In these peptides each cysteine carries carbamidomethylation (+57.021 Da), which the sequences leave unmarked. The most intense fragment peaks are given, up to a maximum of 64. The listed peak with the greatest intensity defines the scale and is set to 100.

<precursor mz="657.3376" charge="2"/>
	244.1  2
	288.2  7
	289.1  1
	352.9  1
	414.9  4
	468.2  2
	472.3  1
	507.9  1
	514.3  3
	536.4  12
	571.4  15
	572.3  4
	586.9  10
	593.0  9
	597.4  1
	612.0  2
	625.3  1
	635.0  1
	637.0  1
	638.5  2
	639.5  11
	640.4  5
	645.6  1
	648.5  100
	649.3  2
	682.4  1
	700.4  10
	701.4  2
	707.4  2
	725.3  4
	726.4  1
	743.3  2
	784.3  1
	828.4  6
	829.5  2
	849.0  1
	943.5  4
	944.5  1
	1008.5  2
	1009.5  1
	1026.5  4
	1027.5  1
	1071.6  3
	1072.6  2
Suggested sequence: EIGADKEGPELR 0.99
Modified residues: none | Molecular formula: C55H92N16O21 | Precursor mass error: -1.3 ppm | Explained intensity: 77% | Order not fixed by the main ion series: G3-A4, P9-E10, L11-R12
Fragment ions: 288.2 y2 | 514.3 y4 | 571.4 y5 | 700.4 y6 | 828.4 y7 | 414.9 y7++ | 943.5 y8 | 1071.6 y10 | 536.4 y10++ | 593.0 y11++ | 743.3 b7 | 1026.5 b10 | 725.3 b7-H2O | 648.5 parent-H2O++ | 572.3 y5 isotope | 701.4 y6 isotope | 829.5 y7 isotope | 944.5 y8 isotope | 1027.5 b10 isotope | 1072.6 y10 isotope

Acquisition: This sample is of Mycobacterium tuberculosis variant bovis BCG origin. Recorded for this sample: strain: BCG; material: membrane vesicles; extract: SDS-PAGE in-gel tryptic digest. Protein digestion was performed with trypsin. Analysis was carried out on LTQ Orbitrap Velos Pro. Fragments were measured at unit resolution, so match them within 0.5 m/z.